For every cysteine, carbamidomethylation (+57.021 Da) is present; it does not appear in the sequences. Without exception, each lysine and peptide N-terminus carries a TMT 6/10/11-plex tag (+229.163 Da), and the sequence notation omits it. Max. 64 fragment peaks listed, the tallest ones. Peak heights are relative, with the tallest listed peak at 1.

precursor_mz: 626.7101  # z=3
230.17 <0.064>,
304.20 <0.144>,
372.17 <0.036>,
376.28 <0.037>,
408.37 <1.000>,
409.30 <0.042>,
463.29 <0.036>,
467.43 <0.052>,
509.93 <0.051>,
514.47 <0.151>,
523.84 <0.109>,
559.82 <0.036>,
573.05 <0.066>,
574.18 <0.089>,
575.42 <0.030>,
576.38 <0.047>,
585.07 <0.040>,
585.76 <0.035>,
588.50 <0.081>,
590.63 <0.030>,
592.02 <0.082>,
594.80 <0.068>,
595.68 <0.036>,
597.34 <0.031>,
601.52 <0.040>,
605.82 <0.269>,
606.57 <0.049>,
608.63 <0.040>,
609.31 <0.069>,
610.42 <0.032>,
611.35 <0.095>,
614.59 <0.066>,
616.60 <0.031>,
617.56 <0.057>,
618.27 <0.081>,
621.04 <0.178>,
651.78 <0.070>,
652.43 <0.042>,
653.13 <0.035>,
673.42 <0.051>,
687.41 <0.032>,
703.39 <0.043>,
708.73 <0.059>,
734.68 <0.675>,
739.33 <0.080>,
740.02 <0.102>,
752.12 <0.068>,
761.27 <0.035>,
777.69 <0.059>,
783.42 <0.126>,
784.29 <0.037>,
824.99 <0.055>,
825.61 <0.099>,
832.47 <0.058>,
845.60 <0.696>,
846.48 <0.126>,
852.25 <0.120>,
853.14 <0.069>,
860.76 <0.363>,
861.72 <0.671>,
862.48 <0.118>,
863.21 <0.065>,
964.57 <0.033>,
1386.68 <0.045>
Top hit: GASEEEIKLSK (90%)
PTMs: only the fixed ones | Chemical formula: C74[13C]12H147N16[15N]3O26 | Monoisotopic mass: 1877.1078 Da | Error: +0.3 ppm | Share of listed intensity explained: 11% | Order not fixed by the main ion series: G1-E4
Ions assigned:
m/z 376.28: y1
m/z 463.29: y2
m/z 576.38: y3
m/z 467.43: y4^2
m/z 523.84: y5^2
m/z 588.50: y6^2
m/z 653.13: y7^2
m/z 574.18: b4
m/z 703.39: b5
m/z 832.47: b6
m/z 651.78: b8^2
m/z 621.04: prec-18^3

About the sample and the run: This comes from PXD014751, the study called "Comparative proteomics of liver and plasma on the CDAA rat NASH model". Species sampled: Rattus norvegicus. Recorded for this sample: strain: Han Wistar (RjHan:WI); time: 12 weeks on diet; diet: CDAA and CSAA animals mixed in one TMT plex. Peptides were generated by digestion with trypsin. Tandem mass spectra were obtained on Orbitrap Fusion Lumos by means of CID fragmentation. Low-resolution MS/MS; allow 0.5 m/z on fragment masses.